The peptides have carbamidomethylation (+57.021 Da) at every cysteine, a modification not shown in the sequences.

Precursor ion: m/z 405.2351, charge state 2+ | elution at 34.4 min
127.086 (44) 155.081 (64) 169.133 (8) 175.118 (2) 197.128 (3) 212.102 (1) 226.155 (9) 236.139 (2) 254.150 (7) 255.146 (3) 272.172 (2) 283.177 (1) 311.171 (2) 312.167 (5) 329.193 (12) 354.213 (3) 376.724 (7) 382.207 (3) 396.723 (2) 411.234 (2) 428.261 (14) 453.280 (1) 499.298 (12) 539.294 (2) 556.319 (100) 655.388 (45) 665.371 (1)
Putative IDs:
- GPVAAAAPR (prob. 99%)
Molecular formula: C35H60N12O10; Calculated mass: 808.4555 Da; Backbone bonds with an ion: 5 of 8; Organism: Rattus norvegicus; Precursor neutral mass: 808.456 Da; Order not shown by the fragments: none
Peak assignments: {"y1": 175.118, "y2": 272.172, "y6": 556.319, "y7": 655.388, "y8++": 376.724, "b2": 155.081, "b3": 254.150, "y2-NH3": 255.146, "y6-NH3": 539.294, "b3-H2O": 236.139, "a2": 127.086, "a3": 226.155, "precursor-NH3++": 396.723, "int(PV-CO)": 169.133, "int(PV)": 197.128, "int(AAAP)": 311.171}

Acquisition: Source organism: Rattus norvegicus. Protease: trypsin. Fragmentation by HCD; spectra measured on Orbitrap Fusion.